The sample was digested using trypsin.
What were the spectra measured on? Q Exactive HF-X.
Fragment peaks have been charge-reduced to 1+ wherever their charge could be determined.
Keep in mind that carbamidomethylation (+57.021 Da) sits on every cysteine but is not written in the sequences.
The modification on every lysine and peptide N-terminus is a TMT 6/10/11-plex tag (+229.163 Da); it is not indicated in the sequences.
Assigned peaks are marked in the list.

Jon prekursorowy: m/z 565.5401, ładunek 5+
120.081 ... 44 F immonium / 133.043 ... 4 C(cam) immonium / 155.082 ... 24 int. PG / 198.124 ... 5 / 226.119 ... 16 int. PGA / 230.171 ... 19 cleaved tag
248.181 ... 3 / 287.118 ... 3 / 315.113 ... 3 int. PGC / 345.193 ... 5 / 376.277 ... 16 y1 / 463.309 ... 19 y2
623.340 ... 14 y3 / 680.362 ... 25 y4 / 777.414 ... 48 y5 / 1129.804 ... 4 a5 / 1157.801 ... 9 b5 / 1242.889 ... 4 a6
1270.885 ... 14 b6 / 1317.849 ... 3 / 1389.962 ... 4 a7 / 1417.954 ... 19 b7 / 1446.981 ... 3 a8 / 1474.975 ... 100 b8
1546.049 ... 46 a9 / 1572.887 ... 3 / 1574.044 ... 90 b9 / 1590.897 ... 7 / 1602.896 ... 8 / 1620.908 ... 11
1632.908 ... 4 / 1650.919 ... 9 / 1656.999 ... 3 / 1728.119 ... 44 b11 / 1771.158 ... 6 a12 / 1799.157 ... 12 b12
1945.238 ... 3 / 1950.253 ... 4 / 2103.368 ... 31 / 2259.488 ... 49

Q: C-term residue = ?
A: Lysine, written K.

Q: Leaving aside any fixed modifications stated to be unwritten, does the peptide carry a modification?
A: Nope.

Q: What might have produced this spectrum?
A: GKKGVLFGVPGAFTPGCSK
Estimated confidence: near certain
Close rivals: none found

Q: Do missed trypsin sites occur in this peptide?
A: Missed cleavages: 2; C-terminal to K2 and K3.

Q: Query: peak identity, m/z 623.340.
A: At m/z 623.340 the ion is y3, which denotes the last 3 residues (CSK), charge 1+.

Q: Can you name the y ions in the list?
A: y1, y2, y3, y4 and y5.

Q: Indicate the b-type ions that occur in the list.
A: b5, b6, b7, b8, b9, b11 and b12.